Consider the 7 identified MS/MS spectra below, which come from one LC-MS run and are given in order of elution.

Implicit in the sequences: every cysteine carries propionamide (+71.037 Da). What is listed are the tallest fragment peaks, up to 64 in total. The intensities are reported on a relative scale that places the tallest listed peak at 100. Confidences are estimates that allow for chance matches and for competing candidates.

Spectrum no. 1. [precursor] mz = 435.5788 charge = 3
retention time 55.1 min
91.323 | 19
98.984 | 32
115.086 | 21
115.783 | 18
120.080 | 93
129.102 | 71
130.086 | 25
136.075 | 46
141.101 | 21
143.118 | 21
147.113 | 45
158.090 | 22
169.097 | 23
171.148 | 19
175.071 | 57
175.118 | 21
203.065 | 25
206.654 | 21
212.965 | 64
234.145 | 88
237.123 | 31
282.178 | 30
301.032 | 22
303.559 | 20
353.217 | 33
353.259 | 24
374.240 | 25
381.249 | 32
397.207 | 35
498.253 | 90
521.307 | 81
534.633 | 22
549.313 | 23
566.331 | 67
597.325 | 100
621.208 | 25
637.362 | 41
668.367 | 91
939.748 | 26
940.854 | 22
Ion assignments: 597.33 = y5; 668.37 = y6; 498.25 = y4; 234.15 = y2; 129.10 = y1-H2O; 566.33 = b6; 136.08 = imm Y; 147.11 = y1; 637.36 = b7; 397.21 = y3; 353.22 = b4; 381.25 = internal PALV; 282.18 = internal PAL; 130.09 = y1-NH3; 169.10 = b2; 549.31 = b6-NH3; 141.10 = a2
Possible identities:
* APALVNAAVTYSK [0.99]

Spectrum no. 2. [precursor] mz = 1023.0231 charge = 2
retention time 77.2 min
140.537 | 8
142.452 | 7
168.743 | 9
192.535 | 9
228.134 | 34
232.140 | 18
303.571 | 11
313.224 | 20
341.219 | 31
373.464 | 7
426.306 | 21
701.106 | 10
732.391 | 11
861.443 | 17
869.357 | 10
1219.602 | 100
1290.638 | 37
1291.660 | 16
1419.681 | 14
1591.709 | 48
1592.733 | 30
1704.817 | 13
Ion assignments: 1219.60 = y11; 1591.71 = y15; 1290.64 = y12; 228.13 = b3; 341.22 = b4; 313.22 = a4; 232.14 = y2; 861.44 = y8; 1419.68 = y13; 1704.82 = y16; 732.39 = y7
Possible identities:
* GGLLLGDEAPNFEANTTIGR [0.90]

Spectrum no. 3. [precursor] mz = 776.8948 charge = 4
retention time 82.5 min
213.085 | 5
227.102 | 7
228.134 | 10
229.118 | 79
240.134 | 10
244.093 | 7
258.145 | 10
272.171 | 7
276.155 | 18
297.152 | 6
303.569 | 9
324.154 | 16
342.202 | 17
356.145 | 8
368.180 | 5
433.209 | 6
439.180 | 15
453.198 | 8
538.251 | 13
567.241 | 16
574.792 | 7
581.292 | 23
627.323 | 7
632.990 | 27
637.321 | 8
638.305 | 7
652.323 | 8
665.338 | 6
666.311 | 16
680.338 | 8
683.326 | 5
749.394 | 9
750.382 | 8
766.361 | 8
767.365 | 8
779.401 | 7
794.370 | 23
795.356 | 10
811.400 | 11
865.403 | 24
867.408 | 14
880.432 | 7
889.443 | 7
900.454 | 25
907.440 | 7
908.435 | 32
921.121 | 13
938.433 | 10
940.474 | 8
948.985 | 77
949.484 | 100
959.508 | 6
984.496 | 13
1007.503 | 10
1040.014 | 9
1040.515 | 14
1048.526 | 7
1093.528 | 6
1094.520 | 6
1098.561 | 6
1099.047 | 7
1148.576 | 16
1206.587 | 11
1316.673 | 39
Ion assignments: 949.48 = y17²⁺ isotope; 229.12 = b2; 948.99 = y17²⁺; 1316.67 = y12; 908.44 = b8; 632.99 = y17³⁺; 900.45 = y16²⁺; 581.29 = internal PPEEK; 276.16 = y2; 342.20 = b3; 1148.58 = y10; 324.15 = internal PPE; 567.24 = internal PPEDQ; 666.31 = internal PPEDQV; 439.18 = internal PPED; 1040.52 = y19-NH3²⁺ isotope; 867.41 = y7; 984.50 = y18²⁺; 921.12 = y25³⁺; 538.25 = y4; 1206.59 = b11; 258.15 = y2-H2O; 1007.50 = b9; 228.13 = internal QV; 938.43 = y8; 1040.01 = y19-NH3²⁺; 637.32 = y5; 767.37 = y6 isotope; 356.15 = internal PEE; 453.20 = internal PPEE; 940.47 = y17-NH3²⁺; 766.36 = y6; 244.09 = internal DQ; 227.10 = internal PE; 1048.53 = y19²⁺; 574.79 = y10²⁺; 297.15 = internal QAP
Possible identities:
* VELPPEDQVQAPPEEKPAPLATEVFDEK picked at isotope +2 [0.99]

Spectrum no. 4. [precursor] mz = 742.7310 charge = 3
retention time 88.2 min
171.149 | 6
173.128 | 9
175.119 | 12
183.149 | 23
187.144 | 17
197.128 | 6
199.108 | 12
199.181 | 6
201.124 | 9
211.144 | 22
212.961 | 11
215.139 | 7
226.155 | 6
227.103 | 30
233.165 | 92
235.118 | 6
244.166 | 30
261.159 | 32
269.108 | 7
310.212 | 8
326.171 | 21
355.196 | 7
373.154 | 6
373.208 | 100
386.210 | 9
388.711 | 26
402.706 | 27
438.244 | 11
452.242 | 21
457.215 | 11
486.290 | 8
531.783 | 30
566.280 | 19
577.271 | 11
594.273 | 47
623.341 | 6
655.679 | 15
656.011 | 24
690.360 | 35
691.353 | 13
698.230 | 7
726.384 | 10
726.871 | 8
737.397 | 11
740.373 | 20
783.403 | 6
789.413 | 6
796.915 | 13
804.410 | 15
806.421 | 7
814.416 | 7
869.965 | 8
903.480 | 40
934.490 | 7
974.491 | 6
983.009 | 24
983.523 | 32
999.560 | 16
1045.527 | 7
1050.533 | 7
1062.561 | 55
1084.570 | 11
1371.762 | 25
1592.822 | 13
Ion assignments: 373.21 = y3; 233.17 = a2; 1062.56 = y9; 594.27 = internal PEVMH; 690.36 = internal PIDNHI; 261.16 = b2; 531.78 = y9²⁺; 1371.76 = y12; 983.01 = y17²⁺; 656.01 = y17³⁺ isotope; 326.17 = internal PEV; 655.68 = y17³⁺; 457.22 = internal PEVM; 577.27 = internal PIDNH; 737.40 = y6; 486.29 = y4; 310.21 = internal PLV; 869.97 = y15²⁺; 355.20 = y3-H2O; 934.49 = y16²⁺; 1045.53 = y9-NH3; 623.34 = y5; 974.49 = y17-NH3²⁺
Possible identities:
* IFPEVMHPLVPIDNHIPEK picked at isotope +1 [0.98]

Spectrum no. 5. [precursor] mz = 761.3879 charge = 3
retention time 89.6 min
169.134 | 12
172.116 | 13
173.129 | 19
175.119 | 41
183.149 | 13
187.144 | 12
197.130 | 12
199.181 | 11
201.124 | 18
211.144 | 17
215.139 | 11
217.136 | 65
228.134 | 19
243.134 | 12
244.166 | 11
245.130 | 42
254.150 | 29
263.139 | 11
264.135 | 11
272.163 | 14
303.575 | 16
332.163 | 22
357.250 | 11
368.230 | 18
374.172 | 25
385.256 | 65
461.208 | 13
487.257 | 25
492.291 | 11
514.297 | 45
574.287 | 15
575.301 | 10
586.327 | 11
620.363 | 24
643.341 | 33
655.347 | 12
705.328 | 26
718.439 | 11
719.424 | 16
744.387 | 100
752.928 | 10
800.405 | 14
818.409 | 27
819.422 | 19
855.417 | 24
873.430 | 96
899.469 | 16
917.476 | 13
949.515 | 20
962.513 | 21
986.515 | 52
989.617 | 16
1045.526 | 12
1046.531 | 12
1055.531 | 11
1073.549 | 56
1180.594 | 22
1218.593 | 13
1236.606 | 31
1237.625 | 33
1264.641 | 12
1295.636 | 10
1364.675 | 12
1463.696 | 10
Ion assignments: 744.39 = y6; 873.43 = y7; 217.14 = a2; 385.26 = y3; 1073.55 = y9; 986.52 = y8; 514.30 = y4; 245.13 = b2; 175.12 = y1; 643.34 = y5; 1236.61 = y10; 818.41 = b7; 705.33 = b6; 487.26 = internal PFEL; 374.17 = internal PFE; 855.42 = y7-H2O; 332.16 = b3; 173.13 = internal LS-CO; 228.13 = internal VQ; 368.23 = y3-NH3; 201.12 = internal LS; 211.14 = internal PL; 899.47 = b8-H2O; 800.41 = b7-H2O; 183.15 = internal PL-CO; 1218.59 = y10-H2O; 917.48 = b8; 1364.68 = y11; 1046.53 = b9 isotope; 243.13 = internal EL; 1045.53 = b9; 1055.53 = y9-H2O; 215.14 = internal EL-CO; 1295.64 = b11
Possible identities:
* MLSPFELVQYSLETEEPLR picked at isotope +1 [0.99]

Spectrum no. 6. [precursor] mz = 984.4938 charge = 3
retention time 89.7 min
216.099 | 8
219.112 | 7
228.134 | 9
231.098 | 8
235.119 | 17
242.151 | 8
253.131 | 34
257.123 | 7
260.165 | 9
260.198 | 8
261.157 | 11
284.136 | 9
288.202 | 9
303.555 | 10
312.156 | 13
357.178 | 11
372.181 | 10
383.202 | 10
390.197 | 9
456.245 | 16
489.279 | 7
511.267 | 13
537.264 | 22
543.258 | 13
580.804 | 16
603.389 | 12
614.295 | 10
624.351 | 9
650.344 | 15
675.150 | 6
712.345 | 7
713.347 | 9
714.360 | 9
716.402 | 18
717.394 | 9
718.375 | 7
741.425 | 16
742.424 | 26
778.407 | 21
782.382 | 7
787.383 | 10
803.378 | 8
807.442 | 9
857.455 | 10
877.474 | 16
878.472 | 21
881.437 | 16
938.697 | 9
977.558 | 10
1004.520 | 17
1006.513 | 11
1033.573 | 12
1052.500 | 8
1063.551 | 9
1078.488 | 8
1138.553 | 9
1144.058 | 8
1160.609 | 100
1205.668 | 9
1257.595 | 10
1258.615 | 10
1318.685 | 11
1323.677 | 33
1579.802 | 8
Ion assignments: 1160.61 = y9; 1323.68 = y10; 537.26 = y4; 778.41 = y6; 878.47 = y7 isotope; 456.25 = b5; 877.47 = y7; 881.44 = b9-H2O; 580.80 = y9²⁺; 650.34 = y5; 511.27 = internal PWVQ; 261.16 = y2; 1258.62 = b12; 372.18 = y3-H2O; 624.35 = internal PWVQI; 390.20 = y3; 1063.55 = y8; 1579.80 = y13; 242.15 = internal LGA; 782.38 = b8-H2O; 257.12 = internal GAQ
Possible identities:
* AVVDAWASVTEELGAQYPWVQIFENK picked at isotope +1 [0.90]

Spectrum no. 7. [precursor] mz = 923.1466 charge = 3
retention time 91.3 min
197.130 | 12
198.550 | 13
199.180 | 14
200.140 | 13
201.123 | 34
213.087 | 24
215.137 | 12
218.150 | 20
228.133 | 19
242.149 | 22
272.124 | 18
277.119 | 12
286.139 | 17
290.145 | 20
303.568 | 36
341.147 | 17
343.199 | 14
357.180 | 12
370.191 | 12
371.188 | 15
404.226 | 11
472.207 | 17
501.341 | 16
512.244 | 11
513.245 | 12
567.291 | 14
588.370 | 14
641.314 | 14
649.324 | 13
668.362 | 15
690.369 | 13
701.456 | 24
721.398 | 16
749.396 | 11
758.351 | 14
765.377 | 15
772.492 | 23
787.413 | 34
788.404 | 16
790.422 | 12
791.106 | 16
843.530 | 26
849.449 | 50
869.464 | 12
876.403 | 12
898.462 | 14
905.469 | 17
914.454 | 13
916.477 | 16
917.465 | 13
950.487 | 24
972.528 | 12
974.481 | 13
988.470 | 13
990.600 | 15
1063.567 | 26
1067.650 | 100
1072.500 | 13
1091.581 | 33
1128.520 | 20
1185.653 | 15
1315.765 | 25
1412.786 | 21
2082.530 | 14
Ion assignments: 201.12 = y2-NH3; 843.53 = y9; 701.46 = y7; 772.49 = y8; 218.15 = y2; 501.34 = y5; 916.48 = precursor-H2O³⁺; 990.60 = y10; 588.37 = y6; 1072.50 = b10; 200.14 = y2-H2O
Possible identities:
* AGWSLEDVDVFEINEAFAALSVAIAK picked at isotope +2 [0.85]
* something else [0.15]

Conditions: The specimen is from Bos taurus. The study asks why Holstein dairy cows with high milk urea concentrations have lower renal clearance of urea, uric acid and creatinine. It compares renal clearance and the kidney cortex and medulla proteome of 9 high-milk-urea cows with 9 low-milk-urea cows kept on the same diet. Recorded for this sample: strain: German Holstein; material: kidney cortex and medulla; medium: total mixed ration, 15% crude protein. The peptides come from proteins digested with trypsin. Measurements were performed with Q Exactive HF as the instrument.